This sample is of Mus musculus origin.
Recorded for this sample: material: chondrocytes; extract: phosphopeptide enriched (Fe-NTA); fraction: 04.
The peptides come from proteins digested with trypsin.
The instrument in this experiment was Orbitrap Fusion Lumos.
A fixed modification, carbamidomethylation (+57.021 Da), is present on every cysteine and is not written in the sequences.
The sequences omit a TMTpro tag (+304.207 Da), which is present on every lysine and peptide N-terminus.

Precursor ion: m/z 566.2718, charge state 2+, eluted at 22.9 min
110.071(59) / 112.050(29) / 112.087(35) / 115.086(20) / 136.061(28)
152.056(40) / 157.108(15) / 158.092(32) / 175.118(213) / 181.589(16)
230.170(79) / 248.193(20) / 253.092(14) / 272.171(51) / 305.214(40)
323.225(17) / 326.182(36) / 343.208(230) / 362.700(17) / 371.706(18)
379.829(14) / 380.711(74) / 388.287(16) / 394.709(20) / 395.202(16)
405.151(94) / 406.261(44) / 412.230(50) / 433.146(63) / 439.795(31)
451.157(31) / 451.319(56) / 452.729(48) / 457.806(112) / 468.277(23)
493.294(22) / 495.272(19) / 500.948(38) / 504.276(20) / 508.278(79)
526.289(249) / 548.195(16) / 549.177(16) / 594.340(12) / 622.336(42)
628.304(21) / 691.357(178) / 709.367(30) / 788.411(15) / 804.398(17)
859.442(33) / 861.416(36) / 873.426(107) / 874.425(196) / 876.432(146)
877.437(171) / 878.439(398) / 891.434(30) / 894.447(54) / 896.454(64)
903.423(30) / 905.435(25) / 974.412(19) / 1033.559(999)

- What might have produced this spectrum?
  TSES(ph)PAR - 99%

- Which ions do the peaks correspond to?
  y3 at 343.208 | y1 at 175.118 | b4-H3PO4 at 691.357 | y4-H3PO4 at 412.230 | b1 at 406.261 | b3 at 622.336 | tag ion at 305.214 | y3-NH3 at 326.182 | imm. R-NH3 at 112.087 | b6-H3PO4 at 859.442 | y1-NH3 at 158.092 | b2 at 493.294 | y6-H3PO4 at 628.304 | b5-H3PO4 at 788.411 | y1-H2O at 157.108 | a3 at 594.340